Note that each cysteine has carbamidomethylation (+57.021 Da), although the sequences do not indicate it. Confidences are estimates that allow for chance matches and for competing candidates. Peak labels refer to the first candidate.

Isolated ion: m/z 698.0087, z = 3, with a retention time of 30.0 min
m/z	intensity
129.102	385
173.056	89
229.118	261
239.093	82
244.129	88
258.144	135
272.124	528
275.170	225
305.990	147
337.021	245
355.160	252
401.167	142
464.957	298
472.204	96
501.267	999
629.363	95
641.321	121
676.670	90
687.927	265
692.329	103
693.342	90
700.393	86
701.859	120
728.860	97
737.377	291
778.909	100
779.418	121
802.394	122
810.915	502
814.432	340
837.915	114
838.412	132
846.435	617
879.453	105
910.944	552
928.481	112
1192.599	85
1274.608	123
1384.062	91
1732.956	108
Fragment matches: 275.170 is y_2 +QK, 501.267 is y_4 +PE, 629.363 is y_5 +K, 700.393 is y_6 +A, 814.432 is y_7 +N, 928.481 is y_8 +N, 1274.608 is y_11 +AM(+15.99)Q, 701.859 is y_12^2 +K, 737.377 is y_13^2 +A, 810.915 is y_14^2 +F, 846.435 is y_15^2 +A, 910.944 is y_16^2 +E, 173.056 is b_2 +GD, 272.124 is b_3 +V, 401.167 is b_4 +E, 472.204 is b_5 +A, 129.102 is y_1-H2O, 258.144 is y_2-NH3, 693.342 is y_12-NH3^2, 728.860 is y_13-NH3^2, 778.909 is y_14-CH4SO^2, 802.394 is y_14-NH3^2, 837.915 is y_15-NH3^2, 244.129 is a_3, 692.329 is precursor-NH3^3, 229.118 is internal VE, 355.160 is internal PEQ, 779.418 is y_14-CH4SO^2 M+1, 838.412 is y_15-NH3^2 M+1
Sequences that fit:
  GDVEAFAKAM(+15.99)QNNAKPEQK (almost certain)
Formula: C88H142N26O31S | Error: -0.6 ppm | Precursor neutral mass: 2091.004 Da | Order not shown by the fragments: G1-D2, A9-Q11, P16-E17, Q18-K19

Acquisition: Taxonomy: Homo sapiens. Protein digestion was performed with trypsin. Fragmentation technique: HCD.